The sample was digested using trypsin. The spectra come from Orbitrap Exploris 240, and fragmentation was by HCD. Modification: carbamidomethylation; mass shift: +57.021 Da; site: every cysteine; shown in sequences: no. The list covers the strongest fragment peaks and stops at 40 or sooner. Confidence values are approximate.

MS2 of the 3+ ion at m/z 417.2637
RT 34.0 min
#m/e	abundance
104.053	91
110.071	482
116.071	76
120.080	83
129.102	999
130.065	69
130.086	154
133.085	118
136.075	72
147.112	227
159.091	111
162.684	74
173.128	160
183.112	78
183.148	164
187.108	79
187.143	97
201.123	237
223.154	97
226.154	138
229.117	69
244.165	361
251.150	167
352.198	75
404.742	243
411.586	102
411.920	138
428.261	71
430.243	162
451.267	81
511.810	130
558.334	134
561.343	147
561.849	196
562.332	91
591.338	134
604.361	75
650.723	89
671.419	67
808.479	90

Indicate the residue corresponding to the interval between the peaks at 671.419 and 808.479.
The interval measures 137.060 and matches histidine (H), residue mass 137.059.

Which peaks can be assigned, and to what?
129.102,y1-H2O
110.071,Imm-H
244.165,y2
404.742,y6++
201.123,internal VT
147.112,y1
561.849,y9++ M+1
251.150,internal LH
430.243,y3
173.128,internal VT-CO
130.086,y1-NH3
561.343,y9++
226.154,y2-H2O
411.920,p-NH3+++ M+1
558.334,y4
511.810,y8++
159.091,Imm-W
411.586,p-NH3+++
223.154,internal LH-CO
562.332,b5-NH3
808.479,y6
451.267,internal VTLH
183.112,internal VT-H2O
352.198,internal TLH
428.261,internal IKW
671.419,y5

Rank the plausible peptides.
KVTLHIKWPK
Posterior probability: 99%

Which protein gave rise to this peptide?
ATP-dependent RNA helicase DHX30 (DHX30, Q7L2E3), residues 86 to 95.

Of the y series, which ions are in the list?
y1, y2, y3, y4, y5, y6, y8 and y9.

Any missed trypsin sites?
2 altogether: after K1 and K7.

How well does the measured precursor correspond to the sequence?
Against the calculated m/z of 417.2642, the error is -1.1 ppm.